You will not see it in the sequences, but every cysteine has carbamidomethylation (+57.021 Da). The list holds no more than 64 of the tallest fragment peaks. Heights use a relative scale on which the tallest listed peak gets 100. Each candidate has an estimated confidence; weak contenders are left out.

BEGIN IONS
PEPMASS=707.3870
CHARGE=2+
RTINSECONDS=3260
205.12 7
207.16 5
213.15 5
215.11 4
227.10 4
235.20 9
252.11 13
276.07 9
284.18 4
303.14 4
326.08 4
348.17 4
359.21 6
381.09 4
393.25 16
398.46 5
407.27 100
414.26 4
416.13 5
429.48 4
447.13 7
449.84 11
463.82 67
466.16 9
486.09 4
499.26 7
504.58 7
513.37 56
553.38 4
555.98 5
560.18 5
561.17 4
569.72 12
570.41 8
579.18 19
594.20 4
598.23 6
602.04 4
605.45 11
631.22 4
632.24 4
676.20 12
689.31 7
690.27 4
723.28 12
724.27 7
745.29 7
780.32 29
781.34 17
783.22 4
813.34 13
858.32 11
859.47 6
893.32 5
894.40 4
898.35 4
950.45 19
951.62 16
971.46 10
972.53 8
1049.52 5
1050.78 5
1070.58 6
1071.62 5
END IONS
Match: HNVDIPHIVLAW
Estimated confidence: very high
Runners-up: none in contention
Elemental formula: C67H100N18O16; Theoretical neutral mass: 1412.7565 Da; Error: +2.1 ppm; Backbone bonds with an ion: 9 of 11; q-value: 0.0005; Protein match: Aldo-keto reductase IolS (iolS, P46336); Position in protein: 255-266; Cleavage: one end was not made by the enzyme
Annotated peaks:
m/z 205.12: y1 +W
m/z 276.07: y2 +A
m/z 252.11: b2 +HN
m/z 466.16: b4 +VD
m/z 579.18: b5 +I
m/z 676.20: b6 +P
m/z 813.34: b7 +H
m/z 407.27: b7^2+
m/z 463.82: b8^2+ +I
m/z 513.37: b9^2+ +V
m/z 569.72: b10^2+ +L
m/z 605.45: b11^2+ +A

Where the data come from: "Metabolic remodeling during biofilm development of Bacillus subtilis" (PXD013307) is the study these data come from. The biological material was derived from Bacillus subtilis subsp. subtilis NCIB 3610 = ATCC 6051 = DSM 10. Sample details: strain: NCIB 3610; material: pellicle biofilm cells; time: 32 h. Proteolysis: trypsin. Which fragmentation method? HCD. Fragment masses are of low resolution, good to about 0.5 m/z.